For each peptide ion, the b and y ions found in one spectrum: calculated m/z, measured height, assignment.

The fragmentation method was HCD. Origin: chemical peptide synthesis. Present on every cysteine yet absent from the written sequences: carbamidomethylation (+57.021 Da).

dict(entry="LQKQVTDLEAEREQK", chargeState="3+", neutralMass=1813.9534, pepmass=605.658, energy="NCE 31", mz=[147.113,242.150,275.171,280.661,370.245,380.701,407.227,498.303,501.764,559.278,560.315,609.802,659.336,689.358,723.365,760.395,787.413,813.446,851.442,889.437,1002.521,1218.596,1317.664], rel=[16,33,6,2,2,8,7,7,16,3,4,12,18,9,44,20,100,6,5,17,7,7,4], assignment=["y1","b2","y2","y4(2+)","b3","y6(2+)","b7(2+)","b4","y8(2+)","y9(2+)","y4","y10(2+)","y11(2+)","y5","y12(2+)","y6","y13(2+)","b7","y14(2+)","y7","y8","y10","y11"])

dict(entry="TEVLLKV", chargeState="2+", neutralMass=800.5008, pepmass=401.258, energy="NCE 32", mz=[118.086,231.098,236.678,246.181,330.166,359.265,443.250,472.349,571.418,700.460], rel=[26,100,2,92,25,37,5,30,33,7], assignment=["y1","b2","y4(2+)","y2","b3","y3","b4","y4","y5","y6"])

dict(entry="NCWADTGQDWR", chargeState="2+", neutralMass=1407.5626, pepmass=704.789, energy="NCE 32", mz=[175.119,275.081,361.198,461.160,476.225,532.197,604.284,661.305,762.353,877.380,948.417,1134.496], rel=[16,88,100,29,7,3,5,28,69,64,100,75], assignment=["y1","b2","y2","b3","y3","b4","y4","y5","y6","y7","y8","y9"])

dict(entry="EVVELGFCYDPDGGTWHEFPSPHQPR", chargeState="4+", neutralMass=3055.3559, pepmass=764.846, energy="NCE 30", mz=[175.119,229.118,272.172,317.675,328.187,400.230,409.717,457.229,537.289,544.927,570.313,615.620,616.302,627.335,634.342,653.963,709.342,721.374,761.661,774.403,788.376,816.887,818.427,874.400,922.927,965.495,980.440,1061.972,1094.538,1141.987,1231.597,1244.032], rel=[2,42,13,3,9,5,2,13,1,1,4,13,11,3,12,1,4,5,4,2,2,29,36,9,100,18,23,19,11,9,7,1], assignment=["y1","b2","y2","y5(2+)","b3","y3","y7(2+)","b4","y4","y14(3+)","b5","y16(3+)","y10(2+)","b6","y5","y17(3+)","y11(2+)","y6","y19(3+)","b7","y13(2+)","y14(2+)","y7","y15(2+)","y16(2+)","y8","y17(2+)","y18(2+)","y9","y19(2+)","y10","y21(2+)"])

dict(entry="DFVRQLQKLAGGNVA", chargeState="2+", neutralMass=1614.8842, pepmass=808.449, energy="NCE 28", mz=[263.103,417.209,488.246,518.272,564.830,600.348,601.330,628.859,646.331,657.370,714.391,729.425,750.936,759.415,763.926,857.484,887.473,1015.568,1128.652,1199.690], rel=[11,8,20,9,16,20,18,8,12,9,49,15,40,27,100,6,55,26,28,23], assignment=["b2","y5","y6","b4","b9(2+)","b10(2+)","y7","b11(2+)","b5","b12(2+)","b13(2+)","y8","y14(2+)","b6","b14(2+)","y9","b7","b8","b9","b10"])

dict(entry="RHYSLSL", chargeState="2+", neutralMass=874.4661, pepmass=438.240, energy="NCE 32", mz=[110.071,132.102,219.134,272.635,294.167,329.177,372.693,457.231,544.263,657.347,744.379], rel=[13,65,75,68,32,8,18,21,100,55,32], assignment=["Imm-H","y1","y2","b4(2+)","b2","b5(2+)","b6(2+)","b3","b4","b5","b6"])

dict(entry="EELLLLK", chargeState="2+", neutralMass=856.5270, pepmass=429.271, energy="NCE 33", mz=[147.113,259.092,260.197,300.228,372.177,373.281,485.261,486.365,599.449,728.492], rel=[93,13,100,2,5,88,3,66,45,5], assignment=["y1","b2","y2","y5(2+)","b3","y3","b4","y4","y5","y6"])

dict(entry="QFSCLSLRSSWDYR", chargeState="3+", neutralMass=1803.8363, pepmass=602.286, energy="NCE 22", mz=[276.134,338.182,363.166,453.209,485.230,541.773,585.289,639.289,641.831,721.846,726.321,734.338,765.362,813.353,838.896], rel=[14,48,7,7,14,17,100,14,59,31,14,14,90,3,10], assignment=["b2","y2","b3","y3","y7(2+)","y8(2+)","y9(2+)","y4","y10(2+)","y11(2+)","y5","b12(2+)","y12(2+)","y6","y13(2+)"])

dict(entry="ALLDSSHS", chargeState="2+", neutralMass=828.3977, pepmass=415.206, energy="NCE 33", mz=[185.128,243.109,330.141,417.173,532.200,645.284,758.368], rel=[70,100,25,51,94,99,7], assignment=["b2","y2","y3","y4","y5","y6","y7"])

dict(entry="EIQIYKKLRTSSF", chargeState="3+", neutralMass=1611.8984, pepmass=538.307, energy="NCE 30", mz=[166.086,243.134,253.118,371.193,419.743,483.790,565.322,597.299,621.864,685.893,710.383,724.417,742.435,838.478,966.573,1129.636], rel=[66,7,9,5,8,20,68,12,79,100,21,12,9,18,6,6], assignment=["y1","b2","y2","b3","y7(2+)","y8(2+)","y9(2+)","y5","y10(2+)","y11(2+)","y6","b12(2+)","y12(2+)","y7","y8","y9"])